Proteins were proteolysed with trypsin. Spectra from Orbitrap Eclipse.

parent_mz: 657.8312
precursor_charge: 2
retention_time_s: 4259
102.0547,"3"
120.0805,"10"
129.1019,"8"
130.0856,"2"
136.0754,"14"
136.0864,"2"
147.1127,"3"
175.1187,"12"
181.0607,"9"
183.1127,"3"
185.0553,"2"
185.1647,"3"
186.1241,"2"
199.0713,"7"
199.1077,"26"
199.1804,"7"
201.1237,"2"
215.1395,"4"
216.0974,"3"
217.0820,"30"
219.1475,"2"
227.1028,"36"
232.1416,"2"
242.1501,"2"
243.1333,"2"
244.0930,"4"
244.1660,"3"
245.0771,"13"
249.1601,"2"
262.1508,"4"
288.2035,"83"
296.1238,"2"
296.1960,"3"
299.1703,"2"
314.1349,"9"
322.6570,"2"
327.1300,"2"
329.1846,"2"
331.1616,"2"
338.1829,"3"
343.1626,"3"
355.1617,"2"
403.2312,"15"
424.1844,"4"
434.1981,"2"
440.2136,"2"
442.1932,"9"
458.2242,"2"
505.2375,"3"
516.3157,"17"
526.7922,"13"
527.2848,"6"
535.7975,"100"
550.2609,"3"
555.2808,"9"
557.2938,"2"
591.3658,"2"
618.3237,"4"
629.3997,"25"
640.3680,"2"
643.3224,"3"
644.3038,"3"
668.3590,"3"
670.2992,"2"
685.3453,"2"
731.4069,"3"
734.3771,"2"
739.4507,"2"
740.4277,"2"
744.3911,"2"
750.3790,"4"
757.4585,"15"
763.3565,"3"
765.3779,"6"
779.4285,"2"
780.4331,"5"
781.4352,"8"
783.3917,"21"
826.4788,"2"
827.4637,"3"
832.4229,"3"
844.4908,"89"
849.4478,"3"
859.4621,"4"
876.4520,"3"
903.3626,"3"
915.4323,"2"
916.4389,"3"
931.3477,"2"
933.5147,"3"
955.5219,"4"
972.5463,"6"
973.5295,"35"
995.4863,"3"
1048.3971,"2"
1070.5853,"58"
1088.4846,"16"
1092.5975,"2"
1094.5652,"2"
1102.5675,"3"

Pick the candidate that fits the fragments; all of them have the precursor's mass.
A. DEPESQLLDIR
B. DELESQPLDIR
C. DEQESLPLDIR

A

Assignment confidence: 99%
Peak labels:
y9++ 535.7975
y7+ 844.4908
y2+ 288.2035
y9+ 1070.5853
int. EP 227.1028
y8+ 973.5295
a2+ 217.0820
int. EP-CO 199.1077
y5+ 629.3997
y4+ 516.3157
y6+ 757.4585
y3+ 403.2312
b2+ 245.0771
y9-H2O++ 526.7922
y1+ 175.1187
a3+ 314.1349
int. PESQ 442.1932
int. PESQL 555.2808
y9-NH3++ 527.2848
y8-H2O+ 955.5219
imm. E 102.0547
int. PESQLL 668.3590
y7-NH3+ 827.4637
int. SQ 216.0974
int. SQL 329.1846
int. QL 242.1501
y7-H2O+ 826.4788
y6-NH3+ 740.4277
y6-H2O+ 739.4507
int. ESQL 458.2242